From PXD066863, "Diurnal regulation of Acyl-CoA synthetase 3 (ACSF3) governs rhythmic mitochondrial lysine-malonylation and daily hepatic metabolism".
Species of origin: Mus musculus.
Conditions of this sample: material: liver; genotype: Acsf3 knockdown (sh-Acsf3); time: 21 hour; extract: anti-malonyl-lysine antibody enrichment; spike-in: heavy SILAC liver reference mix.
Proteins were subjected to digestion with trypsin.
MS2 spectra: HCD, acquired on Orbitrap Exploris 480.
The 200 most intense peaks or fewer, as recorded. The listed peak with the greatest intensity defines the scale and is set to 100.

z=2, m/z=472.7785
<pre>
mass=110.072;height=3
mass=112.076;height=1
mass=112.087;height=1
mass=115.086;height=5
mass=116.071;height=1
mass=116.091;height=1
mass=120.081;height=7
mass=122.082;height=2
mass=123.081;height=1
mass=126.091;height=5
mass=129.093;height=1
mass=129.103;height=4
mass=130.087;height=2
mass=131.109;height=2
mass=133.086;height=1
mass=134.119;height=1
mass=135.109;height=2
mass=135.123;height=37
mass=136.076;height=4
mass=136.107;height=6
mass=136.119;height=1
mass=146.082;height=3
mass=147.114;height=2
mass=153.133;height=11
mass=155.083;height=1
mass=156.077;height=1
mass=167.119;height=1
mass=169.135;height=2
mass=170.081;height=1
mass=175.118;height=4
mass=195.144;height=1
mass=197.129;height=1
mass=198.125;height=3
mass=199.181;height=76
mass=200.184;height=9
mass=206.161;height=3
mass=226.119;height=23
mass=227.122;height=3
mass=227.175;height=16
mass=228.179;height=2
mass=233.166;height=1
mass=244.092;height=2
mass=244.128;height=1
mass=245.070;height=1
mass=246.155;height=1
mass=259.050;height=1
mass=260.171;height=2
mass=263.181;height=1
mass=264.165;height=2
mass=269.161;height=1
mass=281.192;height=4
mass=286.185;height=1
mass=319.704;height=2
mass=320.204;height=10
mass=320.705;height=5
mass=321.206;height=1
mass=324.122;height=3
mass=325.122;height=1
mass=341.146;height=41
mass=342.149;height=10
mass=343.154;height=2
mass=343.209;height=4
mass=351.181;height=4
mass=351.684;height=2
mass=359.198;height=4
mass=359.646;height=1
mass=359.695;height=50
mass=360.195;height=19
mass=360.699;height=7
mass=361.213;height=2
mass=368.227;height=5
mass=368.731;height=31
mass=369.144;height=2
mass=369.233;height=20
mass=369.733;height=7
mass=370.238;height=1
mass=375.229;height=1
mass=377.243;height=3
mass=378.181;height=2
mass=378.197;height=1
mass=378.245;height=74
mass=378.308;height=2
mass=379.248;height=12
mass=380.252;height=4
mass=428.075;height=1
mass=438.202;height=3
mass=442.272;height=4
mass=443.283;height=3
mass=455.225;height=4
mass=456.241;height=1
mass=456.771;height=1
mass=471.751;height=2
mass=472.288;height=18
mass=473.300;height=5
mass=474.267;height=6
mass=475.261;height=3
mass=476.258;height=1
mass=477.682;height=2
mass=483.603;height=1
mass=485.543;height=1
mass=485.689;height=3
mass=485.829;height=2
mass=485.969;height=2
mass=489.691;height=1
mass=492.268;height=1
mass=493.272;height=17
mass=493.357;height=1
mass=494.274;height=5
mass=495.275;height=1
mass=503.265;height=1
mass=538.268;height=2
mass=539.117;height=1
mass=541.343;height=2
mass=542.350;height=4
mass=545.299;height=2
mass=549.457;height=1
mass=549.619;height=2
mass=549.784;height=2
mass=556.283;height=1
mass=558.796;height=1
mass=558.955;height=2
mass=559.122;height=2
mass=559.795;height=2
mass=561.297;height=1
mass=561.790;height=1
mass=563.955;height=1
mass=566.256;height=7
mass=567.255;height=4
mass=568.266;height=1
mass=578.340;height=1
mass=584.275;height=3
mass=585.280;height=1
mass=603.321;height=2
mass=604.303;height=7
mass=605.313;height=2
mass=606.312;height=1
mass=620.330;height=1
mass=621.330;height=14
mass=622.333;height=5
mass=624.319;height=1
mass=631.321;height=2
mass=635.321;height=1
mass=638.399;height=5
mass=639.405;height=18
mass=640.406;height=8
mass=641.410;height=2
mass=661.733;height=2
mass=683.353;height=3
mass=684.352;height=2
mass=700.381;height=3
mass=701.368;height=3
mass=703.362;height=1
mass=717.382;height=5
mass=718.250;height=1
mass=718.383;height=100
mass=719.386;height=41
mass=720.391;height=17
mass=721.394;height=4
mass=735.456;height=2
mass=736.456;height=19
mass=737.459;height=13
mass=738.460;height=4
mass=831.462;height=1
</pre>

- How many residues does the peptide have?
  8 residues long.

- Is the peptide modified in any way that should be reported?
  Yes. Present: a heavy SILAC label on K8.

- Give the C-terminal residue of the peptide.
  Lysine (K)

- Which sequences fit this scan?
  LLPQDPQK[+6.0201], 99%

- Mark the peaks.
  135.123 y1-H2O, 136.107 y1-NH3, 153.133 y1, 198.125 int(PQ-CO), 199.181 a2, 200.184 a2 13C, 226.119 int(PQ), 227.122 int(PQ) 13C, 227.175 b2, 228.179 b2 13C, 244.092 int(QD), 263.181 y2-H2O, 264.165 y2-NH3, 281.192 y2, 341.146 int(PQD), 342.149 int(PQD) 13C, 343.154 int(PQD) 13C2, 351.181 y6-NH3^2, 351.684 y6-NH3^2 13C, 359.695 y6^2, 360.195 y6^2 13C, 360.699 y6^2 13C2, 378.245 y3, 379.248 y3 13C, 380.252 y3 13C2, 475.261 y4-H2O, 493.272 y4, 494.274 y4 13C, 495.275 y4 13C2, 566.256 int(PQDPQ), 567.255 int(PQDPQ) 13C, 603.321 y5-H2O, 604.303 y5-NH3, 621.330 y5, 622.333 y5 13C, 718.383 y6, 719.386 y6 13C, 720.391 y6 13C2, 721.394 y6 13C3, 831.462 y7

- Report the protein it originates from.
  Maleylacetoacetate isomerase (Gstz1, Q9WVL0), residues 88 to 95.